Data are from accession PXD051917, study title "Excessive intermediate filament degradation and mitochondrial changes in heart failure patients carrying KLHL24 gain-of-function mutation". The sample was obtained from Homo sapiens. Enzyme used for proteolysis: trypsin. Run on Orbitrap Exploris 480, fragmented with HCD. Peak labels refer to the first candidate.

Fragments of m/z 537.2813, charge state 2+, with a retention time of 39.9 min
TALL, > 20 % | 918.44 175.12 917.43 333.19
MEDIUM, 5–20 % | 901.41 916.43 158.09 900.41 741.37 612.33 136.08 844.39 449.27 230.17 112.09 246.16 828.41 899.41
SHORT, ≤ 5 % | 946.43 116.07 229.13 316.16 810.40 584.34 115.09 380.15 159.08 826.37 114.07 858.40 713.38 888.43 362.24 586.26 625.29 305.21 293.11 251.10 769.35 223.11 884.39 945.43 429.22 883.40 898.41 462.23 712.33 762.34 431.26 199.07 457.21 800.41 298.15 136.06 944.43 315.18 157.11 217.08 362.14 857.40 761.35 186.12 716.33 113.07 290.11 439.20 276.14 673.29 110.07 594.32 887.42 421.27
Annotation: 175.12 (y1), 333.19 (y3), 158.09 (y1-NH3), 741.37 (b4), 612.33 (b3), 136.08 (imm Y), 449.27 (b2), 112.09 (imm R-NH3), 246.16 (y2), 828.41 (b5), 229.13 (y2-NH3), 316.16 (y3-NH3), 810.40 (b5-H2O), 584.34 (a3), 380.15 (int(SYE)), 713.38 (a4), 362.24 (b1), 625.29 (y5), 305.21 (whole tag), 223.11 (y4-NH3++), 462.23 (y4), 712.33 (y6), 431.26 (b2-H2O), 800.41 (a5), 315.18 (y3-H2O), 157.11 (y1-H2O), 362.14 (int(SYE-H2O)), 594.32 (b3-H2O), 421.27 (a2)
Putative peptide: (tmtpro)-GSYESAR - 0.99
Theoretical neutral mass: 1072.5474 Da | Matched intensity: 37% | Backbone bonds with an ion: 6 of 6 | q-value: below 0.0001 | Protein match: Protein Wnt-5a (WNT5A, P41221) | Taxon: Homo sapiens | Residues the ladder does not order: none